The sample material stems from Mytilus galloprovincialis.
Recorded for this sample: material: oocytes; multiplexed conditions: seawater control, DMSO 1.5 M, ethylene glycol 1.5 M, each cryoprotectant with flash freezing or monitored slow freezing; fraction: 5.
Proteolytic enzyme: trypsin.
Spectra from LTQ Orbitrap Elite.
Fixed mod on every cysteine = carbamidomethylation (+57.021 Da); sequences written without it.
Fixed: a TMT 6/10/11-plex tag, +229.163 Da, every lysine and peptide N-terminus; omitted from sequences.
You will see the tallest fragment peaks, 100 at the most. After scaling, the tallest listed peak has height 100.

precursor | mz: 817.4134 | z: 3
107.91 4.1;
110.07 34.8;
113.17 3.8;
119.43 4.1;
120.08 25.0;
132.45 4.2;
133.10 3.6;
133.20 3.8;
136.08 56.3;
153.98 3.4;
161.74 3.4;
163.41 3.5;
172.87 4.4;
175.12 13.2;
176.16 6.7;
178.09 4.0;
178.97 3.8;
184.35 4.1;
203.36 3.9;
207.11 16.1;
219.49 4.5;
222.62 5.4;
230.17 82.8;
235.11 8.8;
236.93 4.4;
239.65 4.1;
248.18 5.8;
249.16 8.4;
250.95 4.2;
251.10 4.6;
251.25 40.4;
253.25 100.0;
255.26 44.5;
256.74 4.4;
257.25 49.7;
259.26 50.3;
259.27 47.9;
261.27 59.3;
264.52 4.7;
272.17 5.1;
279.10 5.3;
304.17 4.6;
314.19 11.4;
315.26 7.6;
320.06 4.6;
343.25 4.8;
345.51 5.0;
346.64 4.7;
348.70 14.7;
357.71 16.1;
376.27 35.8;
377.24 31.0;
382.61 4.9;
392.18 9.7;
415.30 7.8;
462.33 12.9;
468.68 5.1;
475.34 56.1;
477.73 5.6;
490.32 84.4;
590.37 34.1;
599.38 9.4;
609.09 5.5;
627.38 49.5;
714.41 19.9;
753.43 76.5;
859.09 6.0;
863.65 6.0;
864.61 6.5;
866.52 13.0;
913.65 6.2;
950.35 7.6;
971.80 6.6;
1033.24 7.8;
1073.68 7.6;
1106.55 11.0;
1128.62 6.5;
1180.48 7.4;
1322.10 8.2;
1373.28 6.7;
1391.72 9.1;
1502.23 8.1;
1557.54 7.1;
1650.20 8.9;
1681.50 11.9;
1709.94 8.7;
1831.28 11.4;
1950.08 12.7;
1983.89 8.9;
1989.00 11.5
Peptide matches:
1) FLHSFEDNSDYIYDVK (very strong, 99%)
Mods: only the fixed ones
Calculated mass: 2449.2207 Da
Precursor error: -1.0 ppm
Protein's organism: Mytilus galloprovincialis
Order not fixed by the main ion series: F5-Y11
Matched peaks: 490.32 [b(2)] | 230.17 [whole tag] | 753.43 [y(4)] | 136.08 [Y immonium] | 475.34 [y(2)] | 627.38 [b(3)] | 376.27 [y(1)] | 110.07 [H immonium] | 590.37 [y(3)] | 377.24 [b(1)] | 120.08 [F immonium] | 714.41 [b(4)] | 357.71 [b(4)^2+] | 348.70 [b(4)-H2O^2+] | 866.52 [y(5)] | 462.33 [a(2)] | 314.19 [b(3)^2+] | 392.18 [int DYI] | 599.38 [a(3)]